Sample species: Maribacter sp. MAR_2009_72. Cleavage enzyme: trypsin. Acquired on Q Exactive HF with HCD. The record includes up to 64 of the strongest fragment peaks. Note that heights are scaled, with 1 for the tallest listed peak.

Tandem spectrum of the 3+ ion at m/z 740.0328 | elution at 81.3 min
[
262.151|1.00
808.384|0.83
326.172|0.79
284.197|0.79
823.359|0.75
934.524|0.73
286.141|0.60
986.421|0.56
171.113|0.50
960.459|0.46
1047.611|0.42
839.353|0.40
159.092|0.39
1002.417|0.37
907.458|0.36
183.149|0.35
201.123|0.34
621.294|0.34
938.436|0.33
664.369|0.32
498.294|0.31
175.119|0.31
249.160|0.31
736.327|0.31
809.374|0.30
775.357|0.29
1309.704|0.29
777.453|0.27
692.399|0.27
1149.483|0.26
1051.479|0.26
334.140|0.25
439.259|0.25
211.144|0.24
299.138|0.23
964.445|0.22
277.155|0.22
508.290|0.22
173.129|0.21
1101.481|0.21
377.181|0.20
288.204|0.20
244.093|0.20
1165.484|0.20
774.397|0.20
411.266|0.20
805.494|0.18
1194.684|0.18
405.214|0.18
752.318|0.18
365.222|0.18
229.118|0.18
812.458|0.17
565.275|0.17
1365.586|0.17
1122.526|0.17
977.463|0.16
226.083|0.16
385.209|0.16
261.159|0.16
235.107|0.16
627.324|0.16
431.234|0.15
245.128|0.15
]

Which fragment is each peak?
[(175.119, "y1 +R"), (262.151, "y2 +S"), (377.181, "y3 +D"), (621.294, "y5 +LM"), (736.327, "y6 +D"), (823.359, "y7 +S"), (986.421, "y8 +Y"), (1149.483, "y9 +Y"), (171.113, "b2 +GL"), (284.197, "b3 +L"), (431.234, "b4 +M[Oxidation]"), (245.128, "y2-NH3"), (692.399, "b7-CH4SO"), (326.172, "int PLD")]

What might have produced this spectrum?
#1 GLLM[Oxidation]PLDISLYYSDLMDSR (0.90)
#2 GLLMPLDISLYYSDLM[Oxidation]DSR (0.05)

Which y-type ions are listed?
y1, y2, y3, y5, y6, y7, y8 and y9.